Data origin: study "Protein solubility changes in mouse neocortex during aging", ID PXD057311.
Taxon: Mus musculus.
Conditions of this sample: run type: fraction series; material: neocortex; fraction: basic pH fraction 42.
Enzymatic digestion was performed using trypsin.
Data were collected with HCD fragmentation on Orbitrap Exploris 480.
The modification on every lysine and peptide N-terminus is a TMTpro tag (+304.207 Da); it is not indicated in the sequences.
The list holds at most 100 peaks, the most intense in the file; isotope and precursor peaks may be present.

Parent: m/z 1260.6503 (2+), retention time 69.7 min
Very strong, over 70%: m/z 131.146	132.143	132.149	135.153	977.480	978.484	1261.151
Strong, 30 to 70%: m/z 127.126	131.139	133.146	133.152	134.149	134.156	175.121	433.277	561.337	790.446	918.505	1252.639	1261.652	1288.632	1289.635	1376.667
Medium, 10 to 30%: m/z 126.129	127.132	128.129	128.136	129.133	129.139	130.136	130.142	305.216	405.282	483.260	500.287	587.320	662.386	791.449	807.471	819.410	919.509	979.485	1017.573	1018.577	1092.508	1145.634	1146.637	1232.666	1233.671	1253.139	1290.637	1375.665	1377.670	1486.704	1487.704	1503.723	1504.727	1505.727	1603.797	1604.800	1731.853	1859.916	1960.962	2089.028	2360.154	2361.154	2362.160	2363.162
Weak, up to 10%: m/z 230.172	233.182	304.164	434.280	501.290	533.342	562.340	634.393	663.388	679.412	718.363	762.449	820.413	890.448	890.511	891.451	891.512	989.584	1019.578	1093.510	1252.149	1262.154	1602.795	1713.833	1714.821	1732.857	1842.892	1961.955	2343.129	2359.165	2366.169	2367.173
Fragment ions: 175.12 [y1 +R], 304.16 [y2 +E], 500.29 [y4 +PV], 587.32 [y5 +S], 718.36 [y6 +M], 819.41 [y7 +T], 890.45 [y8 +A], 977.48 [y9 +S], 1092.51 [y10 +D], 1288.63 [y12 +PV], 1375.67 [y13 +S], 1503.72 [y14 +Q], 1602.80 [y15 +V], 433.28 [b1 +Q], 561.34 [b2 +Q], 662.39 [b3 +T], 790.45 [b4 +Q], 918.51 [b5 +Q], 1017.57 [b6 +V], 1145.63 [b7 +Q], 1232.67 [b8 +S], 483.26 [y4-NH3], 1486.70 [y14-NH3], 1713.83 [y16-NH3], 405.28 [a1], 533.34 [a2], 634.39 [a3], 762.45 [a4], 890.51 [a5], 989.58 [a6], 305.22 [whole tag], 126.13 [tag reporter], 127.13 [tag reporter], 127.13 [tag reporter], 128.13 [tag reporter], 128.14 [tag reporter], 129.13 [tag reporter], 129.14 [tag reporter], 130.14 [tag reporter], 130.14 [tag reporter], 131.14 [tag reporter], 131.15 [tag reporter], 132.14 [tag reporter], 132.15 [tag reporter], 133.15 [tag reporter], 133.15 [tag reporter], 134.15 [tag reporter], 134.16 [tag reporter], 135.15 [tag reporter], 434.28 [b1 isotope], 501.29 [y4 isotope], 562.34 [b2 isotope], 663.39 [b3 isotope], 791.45 [b4 isotope], 820.41 [y7 isotope], 891.45 [y8 isotope], 891.51 [a5 isotope], 919.51 [b5 isotope], 978.48 [y9 isotope], 979.49 [y9 2nd isotope], 1018.58 [b6 isotope], 1019.58 [b6 2nd isotope], 1093.51 [y10 isotope], 1146.64 [b7 isotope], 1233.67 [b8 isotope], 1289.64 [y12 isotope], 1290.64 [y12 2nd isotope], 1376.67 [y13 isotope], 1377.67 [y13 2nd isotope], 1487.70 [y14-NH3 isotope], 1504.73 [y14 isotope], 1505.73 [y14 2nd isotope]
Peptide call: QQTQQVQSPVDSATMSPVER
Match confidence: 99%
PTMs: only the fixed ones
Elemental formula: C98[13C]7H175N29[15N]2O38S
Calculated mass: 2519.2611 Da
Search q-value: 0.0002
Order taken from the database: P9-V10, P17-V18